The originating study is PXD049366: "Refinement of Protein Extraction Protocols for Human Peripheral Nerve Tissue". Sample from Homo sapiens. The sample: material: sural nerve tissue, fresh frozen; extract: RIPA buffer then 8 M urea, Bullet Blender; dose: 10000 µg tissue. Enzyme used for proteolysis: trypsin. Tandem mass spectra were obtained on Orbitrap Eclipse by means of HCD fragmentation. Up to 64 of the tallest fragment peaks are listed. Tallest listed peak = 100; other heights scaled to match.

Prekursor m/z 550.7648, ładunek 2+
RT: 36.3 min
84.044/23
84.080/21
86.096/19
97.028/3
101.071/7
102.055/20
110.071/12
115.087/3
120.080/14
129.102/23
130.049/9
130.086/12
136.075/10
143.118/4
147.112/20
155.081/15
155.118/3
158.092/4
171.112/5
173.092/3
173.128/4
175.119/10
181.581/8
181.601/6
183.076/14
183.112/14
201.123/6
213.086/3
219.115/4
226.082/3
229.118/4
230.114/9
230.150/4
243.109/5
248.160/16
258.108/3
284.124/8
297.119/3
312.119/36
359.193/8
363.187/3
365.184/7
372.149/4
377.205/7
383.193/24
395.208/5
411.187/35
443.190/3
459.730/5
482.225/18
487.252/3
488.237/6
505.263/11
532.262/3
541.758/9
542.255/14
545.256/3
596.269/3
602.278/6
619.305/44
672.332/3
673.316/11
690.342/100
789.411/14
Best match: [-17.0265]-QAEVANQETK
Confidence: 99%
Backbone bonds with an ion: 8 of 9 | From protein: Non-histone chromosomal protein HMG-14 (HMGN1, P05114) | Organism: Homo sapiens | Order taken from the database: Q1-A2
Peak assignments: 84.044: a_1; 84.080: K-NH3 immonium; 101.071: Q immonium; 102.055: E immonium; 129.102: y_1-H2O; 130.086: y_1-NH3; 143.118: int VA-CO; 147.112: y_1; 155.081: a_2; 171.112: int VA; 183.076: b_2; 201.123: int EV-CO; 229.118: int EV; 230.114: int QE-CO; 230.150: y_2-H2O; 243.109: int NQ; 248.160: y_2; 258.108: int QE; 284.124: a_3; 312.119: b_3; 359.193: y_3-H2O; 372.149: int NQE; 377.205: y_3; 383.193: a_4; 395.208: y_7(2+); 411.187: b_4; 443.190: int ANQE; 459.730: y_8(2+); 482.225: b_5; 487.252: y_4-H2O; 488.237: y_4-NH3; 505.263: y_4; 541.758: p-H2O(2+); 542.255: p-NH3(2+); 596.269: b_6; 602.278: y_5-NH3; 619.305: y_5; 672.332: y_6-H2O; 673.316: y_6-NH3; 690.342: y_6; 789.411: y_7